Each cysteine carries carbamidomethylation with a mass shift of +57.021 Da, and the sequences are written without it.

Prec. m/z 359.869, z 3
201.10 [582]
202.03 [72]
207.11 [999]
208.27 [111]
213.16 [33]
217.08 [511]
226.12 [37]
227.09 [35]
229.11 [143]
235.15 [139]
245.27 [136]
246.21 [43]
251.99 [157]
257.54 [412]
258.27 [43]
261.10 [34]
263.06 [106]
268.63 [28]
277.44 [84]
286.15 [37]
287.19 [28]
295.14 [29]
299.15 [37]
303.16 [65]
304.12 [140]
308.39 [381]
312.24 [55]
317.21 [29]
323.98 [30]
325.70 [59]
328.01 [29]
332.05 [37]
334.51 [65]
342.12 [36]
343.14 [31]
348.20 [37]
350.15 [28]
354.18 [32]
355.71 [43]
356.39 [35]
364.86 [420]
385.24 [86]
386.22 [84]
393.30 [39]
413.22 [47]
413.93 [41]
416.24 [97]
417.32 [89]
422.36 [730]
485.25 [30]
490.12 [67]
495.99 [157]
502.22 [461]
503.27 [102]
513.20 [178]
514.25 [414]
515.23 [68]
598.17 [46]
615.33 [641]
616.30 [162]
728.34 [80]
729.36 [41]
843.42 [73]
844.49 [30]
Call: SFDIIK[Butyryl]ER
How sure: very likely
Share of listed intensity explained: 58%
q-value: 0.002
Protein match: Small ribosomal subunit protein uS7 (rpsG, P21469)
Residues: 46-53
Species: Bacillus subtilis
Neutral mass: 1076.585 Da
Residues whose order the peaks leave open: E7-R8
Assigned peaks: 207.11 [a2+] | 217.08 [b2-H2O+] | 235.15 [b2+] | 251.99 [y3++] | 286.15 [y2-H2O+] | 304.12 [y2+] | 308.39 [y4++] | 332.05 [b3-H2O+] | 350.15 [b3+] | 364.86 [y5++] | 422.36 [y6++] | 495.99 [y7++] | 502.22 [y3+] | 503.27 [y3+ M+1] | 615.33 [y4+] | 616.30 [y4+ M+1] | 728.34 [y5+] | 729.36 [y5+ M+1] | 843.42 [y6+] | 844.49 [y6+ M+1]

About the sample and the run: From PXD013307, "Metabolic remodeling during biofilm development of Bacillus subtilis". This sample is of Bacillus subtilis subsp. subtilis NCIB 3610 = ATCC 6051 = DSM 10 origin. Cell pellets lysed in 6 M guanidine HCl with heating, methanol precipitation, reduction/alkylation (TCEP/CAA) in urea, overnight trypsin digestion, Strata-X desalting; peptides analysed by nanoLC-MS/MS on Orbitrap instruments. Experimental condition: strain: NCIB 3610; material: pellicle biofilm cells; time: 28 h. The proteins had been digested by trypsin. The fragments were produced by HCD. The fragment scans are low resolution (about ±0.5 m/z).